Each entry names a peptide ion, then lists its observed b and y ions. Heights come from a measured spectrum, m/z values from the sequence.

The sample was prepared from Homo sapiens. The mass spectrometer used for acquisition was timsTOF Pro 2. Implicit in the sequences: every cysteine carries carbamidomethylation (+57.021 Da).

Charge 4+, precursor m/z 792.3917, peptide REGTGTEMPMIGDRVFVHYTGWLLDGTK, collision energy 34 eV
533.293	793	y5
731.332	305	b7
889.478	968	y8
938.956	618	b17^2+
990.525	999	y9
1007.485	602	b18^2+
1039.047	770	y18^2+
1090.466	229	b10
1153.094	831	y20^2+
1153.589	336	y10
1389.716	480	y12

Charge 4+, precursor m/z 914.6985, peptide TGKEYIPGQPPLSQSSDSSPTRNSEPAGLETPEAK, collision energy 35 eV
536.277	779	b10^2+
579.277	898	b5
674.336	843	y6
692.361	999	b6
974.494	568	b9
1012.531	733	y10

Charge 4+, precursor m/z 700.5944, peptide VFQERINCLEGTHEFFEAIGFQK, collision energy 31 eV
479.261	465	y4
592.345	414	y5
608.306	375	y10^2+
645.319	471	b10^2+
663.382	623	y6
755.870	999	y13^2+
792.425	267	y7
792.883	509	b13^2+
820.391	649	y14^2+
876.933	503	y15^2+
1013.970	331	y17^2+
1047.504	350	b8
1068.994	636	b17^2+
1086.562	426	y9

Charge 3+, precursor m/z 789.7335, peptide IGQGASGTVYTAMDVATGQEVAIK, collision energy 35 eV
331.234	280	y3
356.193	402	b4
423.240	999	y8^2+
427.230	337	b5
430.302	483	y4
458.759	89	y9^2+
508.293	747	y10^2+
559.345	349	y5
571.283	276	b7
672.331	536	b8
687.404	613	y6
744.425	288	y7
771.400	288	b9
798.901	548	y15^2+
845.473	341	y8
916.510	248	y9
934.463	166	b10
1015.578	341	y10
1035.510	244	b11
1106.548	130	b12
1130.605	215	y11
1237.588	240	b13
1261.646	171	y12
1332.683	37	y13
1352.615	244	b14